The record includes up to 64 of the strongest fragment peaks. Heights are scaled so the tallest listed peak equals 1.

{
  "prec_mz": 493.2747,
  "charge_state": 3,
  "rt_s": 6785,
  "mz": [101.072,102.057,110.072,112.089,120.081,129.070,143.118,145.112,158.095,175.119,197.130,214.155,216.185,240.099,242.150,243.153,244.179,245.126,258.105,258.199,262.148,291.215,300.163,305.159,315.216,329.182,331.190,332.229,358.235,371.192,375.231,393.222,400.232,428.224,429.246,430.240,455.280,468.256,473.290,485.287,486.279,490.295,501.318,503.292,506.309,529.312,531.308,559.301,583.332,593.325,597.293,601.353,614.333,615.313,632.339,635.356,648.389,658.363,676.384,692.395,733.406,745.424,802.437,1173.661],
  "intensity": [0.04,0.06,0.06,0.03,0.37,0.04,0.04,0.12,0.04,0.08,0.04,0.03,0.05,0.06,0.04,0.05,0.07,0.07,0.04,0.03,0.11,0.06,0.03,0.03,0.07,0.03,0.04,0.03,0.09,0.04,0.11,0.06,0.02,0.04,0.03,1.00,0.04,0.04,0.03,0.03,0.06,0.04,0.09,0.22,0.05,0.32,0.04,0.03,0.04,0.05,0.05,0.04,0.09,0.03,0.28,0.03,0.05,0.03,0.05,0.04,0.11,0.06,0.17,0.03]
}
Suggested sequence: [iTRAQ4plex]-VADVFGLEQISR - 99%
Calculated monoisotopic mass: 1476.8058 Da; Error: -2.4 ppm; Intensity explained: 71%; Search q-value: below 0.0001; From protein: Amidophosphoribosyltransferase (purF, A0A2W1KBK3); Residues: 69-80; Order taken from the database: none
Peak annotations: 175.119: y1, 262.148: y2, 375.231: y3, 503.292: y4, 632.339: y5, 745.424: y6, 802.437: y7, 244.179: b1, 315.216: b2, 430.240: b3, 529.312: b4, 676.384: b5, 733.406: b6, 158.095: y1-NH3, 245.126: y2-NH3, 485.287: y4-H2O, 614.333: y5-H2O, 615.313: y5-NH3, 658.363: b5-H2O, 216.185: a1, 501.318: a4, 648.389: a5, 214.155: internal QI-CO, 242.150: internal QI, 329.182: internal QIS, 371.192: internal LEQ, 101.072: immonium Q, 102.057: immonium E, 112.089: immonium R-NH3, 120.081: immonium F

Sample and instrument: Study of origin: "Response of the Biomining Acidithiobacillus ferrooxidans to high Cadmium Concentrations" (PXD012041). Sample source (organism): Acidithiobacillus ferrooxidans ATCC 53993. Sample details: strain: ATCC 53993; material: cells; itraq mix: control (114), adapted to 100 mM CdSO4 (115), 60 min shock in 75 mM CdSO4 (116). The peptides result from digestion with trypsin. Data acquired on TripleTOF 5600.